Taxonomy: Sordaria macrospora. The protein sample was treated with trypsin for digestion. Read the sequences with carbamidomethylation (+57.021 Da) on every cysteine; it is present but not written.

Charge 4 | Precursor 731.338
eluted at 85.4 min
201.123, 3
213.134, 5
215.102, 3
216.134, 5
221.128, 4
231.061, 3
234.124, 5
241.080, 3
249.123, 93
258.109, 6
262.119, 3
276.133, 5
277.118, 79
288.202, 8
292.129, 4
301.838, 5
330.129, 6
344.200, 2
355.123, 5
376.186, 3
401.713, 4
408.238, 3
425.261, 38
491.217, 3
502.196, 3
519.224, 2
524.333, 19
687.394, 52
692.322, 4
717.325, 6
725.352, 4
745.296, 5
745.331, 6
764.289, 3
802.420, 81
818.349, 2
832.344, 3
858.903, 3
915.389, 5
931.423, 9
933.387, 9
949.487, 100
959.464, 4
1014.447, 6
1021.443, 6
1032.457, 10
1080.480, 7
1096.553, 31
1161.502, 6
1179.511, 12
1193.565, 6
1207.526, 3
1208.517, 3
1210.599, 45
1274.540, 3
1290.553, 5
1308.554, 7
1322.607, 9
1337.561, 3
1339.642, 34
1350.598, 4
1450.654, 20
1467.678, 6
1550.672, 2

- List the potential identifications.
  1. FEVDDASKEWTFQENFFDYVHIR, 99%

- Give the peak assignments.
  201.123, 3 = ?
213.134, 5 = y3^2+
215.102, 3 = internal VD
216.134, 5 = internal SK
221.128, 4 = ?
231.061, 3 = internal DD
234.124, 5 = internal NF-CO
241.080, 3 = ?
249.123, 93 = a2
258.109, 6 = internal QE
262.119, 3 = internal NF
276.133, 5 = internal FQ
277.118, 79 = b2
288.202, 8 = y2
292.129, 4 = ?
301.838, 5 = ?
330.129, 6 = internal VDD
344.200, 2 = y5^2+
355.123, 5 = ?
376.186, 3 = b3
401.713, 4 = y6^2+
408.238, 3 = y3-NH3
425.261, 38 = y3
491.217, 3 = b4
502.196, 3 = ?
519.224, 2 = ?
524.333, 19 = y4
687.394, 52 = y5
692.322, 4 = ?
717.325, 6 = ?
725.352, 4 = y11-H2O^2+
745.296, 5 = ?
745.331, 6 = ?
764.289, 3 = ?
802.420, 81 = y6
818.349, 2 = ?
832.344, 3 = ?
858.903, 3 = ?
915.389, 5 = ?
931.423, 9 = ?
933.387, 9 = ?
949.487, 100 = y7
959.464, 4 = ?
1014.447, 6 = ?
1021.443, 6 = b9
1032.457, 10 = ?
1080.480, 7 = ?
1096.553, 31 = y8
1161.502, 6 = ?
1179.511, 12 = ?
1193.565, 6 = y9-NH3
1207.526, 3 = b10
1208.517, 3 = ?
1210.599, 45 = y9
1274.540, 3 = ?
1290.553, 5 = b11-H2O
1308.554, 7 = ?
1322.607, 9 = y10-NH3
1337.561, 3 = ?
1339.642, 34 = y10
1350.598, 4 = ?
1450.654, 20 = ?
1467.678, 6 = ?
1550.672, 2 = ?

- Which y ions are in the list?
  y2, y3, y4, y5, y6, y7, y8, y9 and y10.

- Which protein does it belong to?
  Methyltransferase (SMACR_09545, A0A8S8ZWZ3), residues 196 to 218.

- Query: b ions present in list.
  b2, b3, b4, b9 and b10.

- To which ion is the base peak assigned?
  The annotation at m/z 949.487 is y7, which stands for the last 7 residues (FDYVHIR), charge 1+.